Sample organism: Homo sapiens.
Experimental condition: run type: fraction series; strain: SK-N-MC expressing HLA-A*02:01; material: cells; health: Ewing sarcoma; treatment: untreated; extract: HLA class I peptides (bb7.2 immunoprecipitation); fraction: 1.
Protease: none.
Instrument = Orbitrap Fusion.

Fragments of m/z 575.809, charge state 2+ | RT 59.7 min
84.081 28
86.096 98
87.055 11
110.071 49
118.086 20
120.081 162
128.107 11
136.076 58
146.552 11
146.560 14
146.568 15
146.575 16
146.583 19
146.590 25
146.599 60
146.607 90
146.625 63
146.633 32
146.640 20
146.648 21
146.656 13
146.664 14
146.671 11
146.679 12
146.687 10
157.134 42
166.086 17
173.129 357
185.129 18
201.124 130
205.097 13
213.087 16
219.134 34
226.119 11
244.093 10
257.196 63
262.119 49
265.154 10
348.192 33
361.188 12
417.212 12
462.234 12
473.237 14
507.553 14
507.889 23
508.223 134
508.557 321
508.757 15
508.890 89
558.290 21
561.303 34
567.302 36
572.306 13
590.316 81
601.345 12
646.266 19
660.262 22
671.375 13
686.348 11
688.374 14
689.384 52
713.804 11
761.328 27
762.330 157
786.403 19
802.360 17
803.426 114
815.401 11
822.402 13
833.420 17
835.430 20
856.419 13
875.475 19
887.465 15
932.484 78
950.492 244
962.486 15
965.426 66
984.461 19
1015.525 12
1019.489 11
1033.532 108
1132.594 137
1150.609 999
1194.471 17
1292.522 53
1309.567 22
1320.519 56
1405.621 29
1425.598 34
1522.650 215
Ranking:
#1 SLFNVKDQTV	99%
Modifications: none | Molecular formula: C51H83N13O17 | Calculated mass: 1149.6030 Da | Intensity explained: 51% | Cleavages seen: 6 of 9 | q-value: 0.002 | Source protein: Nuclear receptor subfamily 1 group D member 1 (NR1D1, P20393) | Protein's organism: Homo sapiens | Precursor neutral mass: 1149.603 Da
Fragment ions:
84.081	imm. K-NH3
86.096	imm. L/I
87.055	imm. N
118.086	y1
120.081	imm. F
173.129	a2
201.124	b2
219.134	y2
348.192	b3
361.188	int. FNV
462.234	b4
473.237	int. KDQT
508.757	b9-NH3++
561.303	b5
572.306	y5-H2O
590.316	y5
689.384	y6
803.426	y7
932.484	b8
950.492	y8
1015.525	b9-H2O
1033.532	b9
1150.609	parent